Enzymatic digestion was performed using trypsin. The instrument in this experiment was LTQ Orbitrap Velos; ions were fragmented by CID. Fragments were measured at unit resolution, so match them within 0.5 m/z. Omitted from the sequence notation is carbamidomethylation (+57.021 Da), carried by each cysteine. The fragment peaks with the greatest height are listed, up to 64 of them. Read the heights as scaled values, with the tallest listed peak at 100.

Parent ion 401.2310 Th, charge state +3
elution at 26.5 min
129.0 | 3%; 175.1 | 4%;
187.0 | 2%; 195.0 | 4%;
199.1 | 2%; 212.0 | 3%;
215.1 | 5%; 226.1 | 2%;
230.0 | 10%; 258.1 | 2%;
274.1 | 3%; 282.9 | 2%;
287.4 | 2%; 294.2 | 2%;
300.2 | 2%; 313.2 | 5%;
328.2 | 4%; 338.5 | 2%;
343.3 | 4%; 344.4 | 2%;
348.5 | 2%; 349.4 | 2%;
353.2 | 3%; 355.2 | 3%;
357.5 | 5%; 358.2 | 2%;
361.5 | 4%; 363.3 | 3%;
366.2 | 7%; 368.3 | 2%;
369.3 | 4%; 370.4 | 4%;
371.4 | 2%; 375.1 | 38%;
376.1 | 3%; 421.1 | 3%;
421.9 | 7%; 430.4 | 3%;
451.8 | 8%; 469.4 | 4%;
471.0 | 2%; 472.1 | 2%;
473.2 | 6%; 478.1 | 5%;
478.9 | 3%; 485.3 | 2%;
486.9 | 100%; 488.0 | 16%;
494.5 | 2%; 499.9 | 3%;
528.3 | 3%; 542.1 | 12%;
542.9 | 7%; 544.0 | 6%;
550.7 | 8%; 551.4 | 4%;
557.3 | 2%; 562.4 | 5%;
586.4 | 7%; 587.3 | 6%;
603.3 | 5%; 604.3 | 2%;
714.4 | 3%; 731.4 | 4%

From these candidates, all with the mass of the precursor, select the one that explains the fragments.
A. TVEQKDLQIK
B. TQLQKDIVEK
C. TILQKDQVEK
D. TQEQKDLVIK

B, namely TQLQKDIVEK.

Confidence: 0.99
Fragment matches: 375.1 is y3 | 603.3 is y5 | 731.4 is y6 | 486.9 is y8^2 | 230.0 is b2 | 542.1 is y9-H2O^2 or y9-NH3^2 | 376.1 is y3 isotope | 604.3 is y5 isotope